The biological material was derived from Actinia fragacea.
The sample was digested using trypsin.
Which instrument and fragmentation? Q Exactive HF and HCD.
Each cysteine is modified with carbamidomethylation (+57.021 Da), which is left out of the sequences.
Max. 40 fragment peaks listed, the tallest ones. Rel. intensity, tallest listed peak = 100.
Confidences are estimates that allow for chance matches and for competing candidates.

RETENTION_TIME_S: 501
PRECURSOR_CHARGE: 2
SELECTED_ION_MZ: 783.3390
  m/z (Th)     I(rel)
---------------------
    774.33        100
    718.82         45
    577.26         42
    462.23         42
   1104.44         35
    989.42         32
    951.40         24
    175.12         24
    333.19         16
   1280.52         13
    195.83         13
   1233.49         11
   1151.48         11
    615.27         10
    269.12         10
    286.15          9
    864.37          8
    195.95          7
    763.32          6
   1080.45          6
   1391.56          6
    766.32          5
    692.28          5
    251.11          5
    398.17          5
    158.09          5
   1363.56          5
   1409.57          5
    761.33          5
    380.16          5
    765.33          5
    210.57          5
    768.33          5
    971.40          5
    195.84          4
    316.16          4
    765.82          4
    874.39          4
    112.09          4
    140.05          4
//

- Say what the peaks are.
  * 112.09 = immonium R-NH3
* 158.09 = y1-NH3
* 175.12 = y1
* 269.12 = b2-NH3
* 286.15 = b2
* 316.16 = y3-NH3
* 333.19 = y3
* 398.17 = b3-NH3
* 462.23 = y4
* 577.26 = y5
* 615.27 = b5
* 692.28 = y6
* 718.82 = y13²⁺
* 763.32 = y7
* 774.33 = precursor-H2O²⁺
* 864.37 = y8
* 874.39 = b8
* 951.40 = y9
* 971.40 = b9-H2O
* 989.42 = b9
* 1080.45 = y10
* 1104.44 = b10
* 1151.48 = y11
* 1233.49 = b11
* 1280.52 = y12
* 1363.56 = a13
* 1391.56 = b13

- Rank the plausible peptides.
  EREAESTADDESAR
Est. probability: 99%
Could also be: none

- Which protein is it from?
  RNA-binding protein 25-like isoform X1 (LOC116309075, A0A6P8J6Q8, Actinia tenebrosa), residues 50 to 63.